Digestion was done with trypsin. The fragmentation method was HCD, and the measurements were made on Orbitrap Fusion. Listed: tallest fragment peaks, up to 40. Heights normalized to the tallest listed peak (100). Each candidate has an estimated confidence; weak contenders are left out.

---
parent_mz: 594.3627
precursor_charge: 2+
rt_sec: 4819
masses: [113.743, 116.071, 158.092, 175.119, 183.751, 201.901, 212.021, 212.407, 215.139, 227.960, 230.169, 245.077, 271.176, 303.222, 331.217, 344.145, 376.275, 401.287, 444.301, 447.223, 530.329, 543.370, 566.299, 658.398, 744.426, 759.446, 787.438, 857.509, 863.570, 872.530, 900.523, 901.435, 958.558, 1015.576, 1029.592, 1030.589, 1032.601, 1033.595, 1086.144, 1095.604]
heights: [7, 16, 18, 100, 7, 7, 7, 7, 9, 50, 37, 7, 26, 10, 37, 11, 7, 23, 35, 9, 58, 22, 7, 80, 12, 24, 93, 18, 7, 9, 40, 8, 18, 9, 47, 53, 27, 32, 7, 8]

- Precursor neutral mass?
  From (m/z − 1.00728) × 2 we get 1186.711 Da.

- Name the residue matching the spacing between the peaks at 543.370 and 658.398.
  The step is 115.028; aspartate (D) has residue mass 115.027 and matches it.

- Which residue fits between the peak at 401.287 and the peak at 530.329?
  Difference 129.042, in line with glutamate (E) (residue mass 129.043).

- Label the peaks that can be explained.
  y1 = 175.12, b5 = 787.44, b4 = 658.40, y4 = 530.33, b6 = 900.52, b1 = 331.22, intact tag = 230.17, b2 = 444.30, y2-NH3 = 271.18, a5 = 759.45, y3 = 401.29, b3 = 543.37, y1-NH3 = 158.09, y7 = 857.51, y6 = 744.43, int VDE = 344.15, a1 = 303.22, a6 = 872.53, int DE = 245.08

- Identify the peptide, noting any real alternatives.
  (tmt)-TIVDELLR [firm, 99%]